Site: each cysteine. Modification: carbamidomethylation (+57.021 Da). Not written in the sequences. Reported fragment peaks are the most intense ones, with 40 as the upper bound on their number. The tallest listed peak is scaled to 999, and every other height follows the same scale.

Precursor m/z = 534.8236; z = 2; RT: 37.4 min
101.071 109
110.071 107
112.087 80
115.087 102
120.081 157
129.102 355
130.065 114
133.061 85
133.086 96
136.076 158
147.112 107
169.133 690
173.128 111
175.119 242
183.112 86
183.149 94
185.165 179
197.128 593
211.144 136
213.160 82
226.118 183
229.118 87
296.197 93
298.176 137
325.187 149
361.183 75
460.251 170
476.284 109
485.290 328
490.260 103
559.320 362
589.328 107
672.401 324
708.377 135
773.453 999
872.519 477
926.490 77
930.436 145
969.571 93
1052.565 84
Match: VPVTIVVGER
Chance of being right: 99%
Not ruled out: -
Mods: none | Chemical formula: C48H85N13O14 | Monoisotopic mass: 1067.6339 Da | Matched intensity: 64% | Cleavages seen: 8 of 9 | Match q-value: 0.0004 | From protein: Possible acyltransferase (Rv3816c, O07807) | Protein's organism: Mycobacterium tuberculosis | Residues whose order the peaks leave open: G8-E9
Identified fragments:
175.119 y1+
361.183 y3+
460.251 y4+
559.320 y5+
672.401 y6+
773.453 y7+
872.519 y8+
969.571 y9+
485.290 y9++
197.128 b2+
296.197 b3+
476.284 y9-H2O++
169.133 a2+
185.165 internal IV-CO
213.160 internal IV
298.176 internal PVT
112.087 imm. R-NH3

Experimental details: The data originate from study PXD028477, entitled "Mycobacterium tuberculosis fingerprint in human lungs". Species in the dataset: Homo sapiens and Mycobacterium tuberculosis H37Rv. The peptides result from digestion with trypsin. Mass spectrometer: Q Exactive HF-X.